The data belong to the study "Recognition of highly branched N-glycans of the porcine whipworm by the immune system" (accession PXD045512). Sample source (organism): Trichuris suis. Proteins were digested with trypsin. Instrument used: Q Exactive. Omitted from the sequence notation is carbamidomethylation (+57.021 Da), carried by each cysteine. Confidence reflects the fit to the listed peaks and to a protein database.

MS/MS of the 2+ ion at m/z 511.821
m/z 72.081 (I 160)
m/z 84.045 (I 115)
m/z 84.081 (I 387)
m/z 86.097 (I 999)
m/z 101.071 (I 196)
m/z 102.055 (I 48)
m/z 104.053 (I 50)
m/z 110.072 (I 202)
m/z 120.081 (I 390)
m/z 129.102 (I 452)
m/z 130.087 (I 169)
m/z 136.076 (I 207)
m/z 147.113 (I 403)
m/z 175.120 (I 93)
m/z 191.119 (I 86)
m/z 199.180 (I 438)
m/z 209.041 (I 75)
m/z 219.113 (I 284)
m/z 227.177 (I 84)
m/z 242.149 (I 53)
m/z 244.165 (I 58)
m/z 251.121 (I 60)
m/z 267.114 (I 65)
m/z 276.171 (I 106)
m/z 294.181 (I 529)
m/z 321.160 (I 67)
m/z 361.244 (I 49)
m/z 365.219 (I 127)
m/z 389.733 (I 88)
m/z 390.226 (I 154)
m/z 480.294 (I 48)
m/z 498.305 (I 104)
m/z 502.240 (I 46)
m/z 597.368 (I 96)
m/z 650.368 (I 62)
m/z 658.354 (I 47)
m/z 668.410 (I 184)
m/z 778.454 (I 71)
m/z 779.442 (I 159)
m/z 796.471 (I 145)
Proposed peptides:
1. LLQAVHTLK, very high, 99%
Molecular formula: C47H83N13O12; Calculated monoisotopic mass: 1021.6284 Da; Cleavages seen: 6 of 8; From protein: TROVE domain-containing protein (M513_00462, A0A085NRF2); Taxon: Trichuris suis
Ion assignments:
y(1): 147.11
y(3): 361.24
y(4): 498.31
y(5): 597.37
y(6): 668.41
y(7): 796.47
b(2): 227.18
y(1)-H2O: 129.10
y(1)-NH3: 130.09
y(4)-H2O: 480.29
y(7)-H2O: 778.45
y(7)-NH3: 779.44
y(7)-H2O^2: 389.73
y(7)-NH3^2: 390.23
a(2): 199.18
internal LQ: 242.15
Imm-V: 72.08
Imm-Q-NH3: 84.05
Imm-K-NH3: 84.08
Imm-L/I: 86.10
Imm-Q: 101.07
Imm-H: 110.07